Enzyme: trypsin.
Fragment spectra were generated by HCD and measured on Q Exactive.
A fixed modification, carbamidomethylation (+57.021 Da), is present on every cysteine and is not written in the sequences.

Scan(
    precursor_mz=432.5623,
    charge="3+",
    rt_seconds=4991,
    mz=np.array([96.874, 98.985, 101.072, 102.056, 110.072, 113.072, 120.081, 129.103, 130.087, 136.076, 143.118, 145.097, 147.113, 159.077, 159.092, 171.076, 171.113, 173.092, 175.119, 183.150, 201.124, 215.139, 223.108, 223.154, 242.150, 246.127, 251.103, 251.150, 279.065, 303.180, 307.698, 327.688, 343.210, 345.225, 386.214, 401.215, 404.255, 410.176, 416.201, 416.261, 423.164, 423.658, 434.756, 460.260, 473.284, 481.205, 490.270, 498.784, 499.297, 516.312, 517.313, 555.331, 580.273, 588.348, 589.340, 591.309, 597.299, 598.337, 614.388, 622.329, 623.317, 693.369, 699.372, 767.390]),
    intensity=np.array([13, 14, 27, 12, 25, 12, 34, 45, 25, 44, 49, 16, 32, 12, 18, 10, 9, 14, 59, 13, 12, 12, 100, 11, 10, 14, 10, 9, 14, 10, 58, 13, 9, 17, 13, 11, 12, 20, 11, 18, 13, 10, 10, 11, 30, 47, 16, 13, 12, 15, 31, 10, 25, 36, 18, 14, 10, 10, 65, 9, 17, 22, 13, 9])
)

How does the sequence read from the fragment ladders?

The neutral mass is 1294.665 Da for the 3+ precursor at m/z 432.5623.

In the y series, reading runs from the C-terminus and begins at water plus a proton (19.018):
y1 175.119: +156.101 = R
y2 303.180: +128.061 = Q
y3 416.261: +113.081 = L/I
y4 517.313: +101.052 = T
y5 588.348: +71.035 = A
Beyond the last y ion, up to the whole peptide (MH+): 707.32 = a gap of unknown composition

The b ions, taken from the N-terminus, build up from a proton (1.007):
b2 251.150: +250.143 = tentatively H + L/I, order unknown
b4 481.205: +230.055 = maybe D + D
b5 580.273: +99.068 = V

Across the two ladders, b 580.273 to the complement of y 588.348: 128.06 = Q

Sequence with mass gaps: <250.143><230.055>VQATLQR. L stands for leucine or isoleucine, which have the same mass.

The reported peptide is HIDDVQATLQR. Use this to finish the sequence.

HI weighs 250.143, for the gap of 250.143.
DD weighs 230.054, for the gap of 230.055.
Calculated mass 1294.663 Da; observed 1294.665 Da.

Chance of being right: 0.99
Matched peaks: y1 at 175.119; b4 at 481.205; y5 at 588.348; y4 at 517.313; imm(Q) at 101.072; imm(H) at 110.072; b5 at 580.273; y3 at 416.261; y6-NH3 at 699.372; y4-H2O at 499.297; a2 at 223.154; y2 at 303.180; b2 at 251.150